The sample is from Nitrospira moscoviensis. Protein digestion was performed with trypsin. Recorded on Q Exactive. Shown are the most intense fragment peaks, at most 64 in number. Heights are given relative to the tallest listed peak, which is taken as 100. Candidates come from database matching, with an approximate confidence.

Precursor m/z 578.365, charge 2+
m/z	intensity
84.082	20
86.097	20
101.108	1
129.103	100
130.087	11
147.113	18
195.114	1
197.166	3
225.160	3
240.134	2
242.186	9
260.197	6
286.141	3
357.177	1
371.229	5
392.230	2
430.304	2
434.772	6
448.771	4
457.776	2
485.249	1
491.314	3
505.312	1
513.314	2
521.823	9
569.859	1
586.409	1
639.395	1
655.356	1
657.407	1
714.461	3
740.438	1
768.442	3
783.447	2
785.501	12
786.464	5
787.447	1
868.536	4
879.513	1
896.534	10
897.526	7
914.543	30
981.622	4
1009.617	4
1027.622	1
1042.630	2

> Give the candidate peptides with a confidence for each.
#1 LKEAQRGLIK - firm

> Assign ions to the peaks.
84.082 -> imm K-NH3, 86.097 -> imm L/I, 101.108 -> imm K, 129.103 -> y1-H2O, 130.087 -> y1-NH3, 147.113 -> y1, 225.160 -> b2-NH3, 242.186 -> b2, 260.197 -> y2, 371.229 -> b3, 392.230 -> b7^2, 430.304 -> y4, 448.771 -> b8^2, 457.776 -> y8^2, 485.249 -> EAQR internal, 505.312 -> b9^2, 513.314 -> y9-NH3^2, 521.823 -> y9^2, 586.409 -> y5, 714.461 -> y6, 783.447 -> b7, 785.501 -> y7, 868.536 -> a8, 879.513 -> b8-NH3, 896.534 -> b8, 914.543 -> y8, 981.622 -> a9, 1009.617 -> b9, 1042.630 -> y9

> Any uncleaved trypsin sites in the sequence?
After K2 and R6; 2 in total.

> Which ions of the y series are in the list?
y1, y2, y4, y5, y6, y7, y8 and y9.

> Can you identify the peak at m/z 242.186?
It is b2 at m/z 242.186: the first 2 residues (LK), charge 1+.

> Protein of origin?
Putative Outer membrane protein, OmpA/MotB family (NITMOv2_0198, A0A0K2G6R5), residues 269 to 278.